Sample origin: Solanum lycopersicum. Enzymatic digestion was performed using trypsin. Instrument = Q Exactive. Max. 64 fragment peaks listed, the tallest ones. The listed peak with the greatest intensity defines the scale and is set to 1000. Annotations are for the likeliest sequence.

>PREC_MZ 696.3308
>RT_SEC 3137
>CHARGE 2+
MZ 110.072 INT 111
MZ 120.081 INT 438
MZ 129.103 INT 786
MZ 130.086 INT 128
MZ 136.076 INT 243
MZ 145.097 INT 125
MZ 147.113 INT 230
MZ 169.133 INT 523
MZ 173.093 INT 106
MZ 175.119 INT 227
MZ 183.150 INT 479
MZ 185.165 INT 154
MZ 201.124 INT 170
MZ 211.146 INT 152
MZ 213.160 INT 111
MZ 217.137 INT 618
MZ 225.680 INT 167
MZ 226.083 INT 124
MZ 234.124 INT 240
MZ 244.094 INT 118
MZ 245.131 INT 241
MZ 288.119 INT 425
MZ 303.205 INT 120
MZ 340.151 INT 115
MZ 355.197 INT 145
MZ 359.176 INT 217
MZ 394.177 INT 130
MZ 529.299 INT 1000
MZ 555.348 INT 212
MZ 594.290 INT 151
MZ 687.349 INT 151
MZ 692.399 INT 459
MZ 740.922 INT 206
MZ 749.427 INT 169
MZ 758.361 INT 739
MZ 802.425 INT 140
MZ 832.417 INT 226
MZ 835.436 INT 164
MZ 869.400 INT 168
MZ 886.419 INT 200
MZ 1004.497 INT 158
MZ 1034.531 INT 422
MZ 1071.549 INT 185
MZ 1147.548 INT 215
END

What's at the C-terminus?
Residue: lysine (K).

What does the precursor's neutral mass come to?
From (m/z − 1.00728) × 2 we get 1390.647 Da.

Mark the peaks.
147.113,y1 +K
303.205,y3 +GV
529.299,y5 +PE
758.361,y8 +GGD
886.419,y9 +Q
1147.548,y11 +NF
245.131,b2 +IM
359.176,b3 +N
129.103,y1-H2O
130.086,y1-NH3
869.400,y9-NH3
217.137,a2
120.081,immonium F

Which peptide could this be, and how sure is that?
IMNFQGGDPEGVK [0.90]

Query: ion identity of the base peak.
Peak m/z 529.299 -> y5: the last 5 residues (PEGVK), charge 1+.

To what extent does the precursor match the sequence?
By calculation the m/z is 696.3348, which means an error of -5.8 ppm.

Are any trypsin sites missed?
Zero missed sites.